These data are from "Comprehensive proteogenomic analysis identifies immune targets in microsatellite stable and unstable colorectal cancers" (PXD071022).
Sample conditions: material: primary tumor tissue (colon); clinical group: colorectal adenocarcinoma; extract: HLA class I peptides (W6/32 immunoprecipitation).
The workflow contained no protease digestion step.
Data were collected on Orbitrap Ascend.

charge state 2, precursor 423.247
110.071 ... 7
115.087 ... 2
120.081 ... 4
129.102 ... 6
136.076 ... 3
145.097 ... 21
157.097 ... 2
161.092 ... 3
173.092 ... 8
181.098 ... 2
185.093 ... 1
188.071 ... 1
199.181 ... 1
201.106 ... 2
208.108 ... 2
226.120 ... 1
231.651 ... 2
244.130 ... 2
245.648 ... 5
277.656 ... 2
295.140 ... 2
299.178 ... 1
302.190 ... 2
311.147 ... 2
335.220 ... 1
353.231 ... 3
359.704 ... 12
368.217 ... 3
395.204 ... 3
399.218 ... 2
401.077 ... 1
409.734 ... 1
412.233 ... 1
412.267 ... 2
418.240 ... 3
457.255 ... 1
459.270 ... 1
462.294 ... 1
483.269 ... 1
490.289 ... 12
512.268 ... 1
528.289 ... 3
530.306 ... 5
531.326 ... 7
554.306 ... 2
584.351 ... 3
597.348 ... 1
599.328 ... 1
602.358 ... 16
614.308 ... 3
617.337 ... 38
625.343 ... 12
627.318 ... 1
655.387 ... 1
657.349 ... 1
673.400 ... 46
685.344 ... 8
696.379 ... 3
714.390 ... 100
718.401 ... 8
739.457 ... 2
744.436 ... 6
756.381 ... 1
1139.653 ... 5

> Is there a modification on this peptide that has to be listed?
No reportable modification.

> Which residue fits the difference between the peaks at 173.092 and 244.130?
For a gap of 71.038, the match is alanine (A), with residue mass 71.037.

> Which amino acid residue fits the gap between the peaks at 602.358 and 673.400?
Observed 71.042, residue mass 71.037, matched to alanine (A).

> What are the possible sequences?
TAAAIRTAA (99%)

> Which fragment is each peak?
a2 (145.097) | y2 (161.092) | b2 (173.092) | b3-H2O (226.120) | b3 (244.130) | internal AAIR (412.267) | y4 (418.240) | y5 (531.326) | b6 (584.351) | y6 (602.358) | y7-H2O (655.387) | y7 (673.400) | y8 (744.436)

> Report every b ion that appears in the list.
b2, b3 and b6.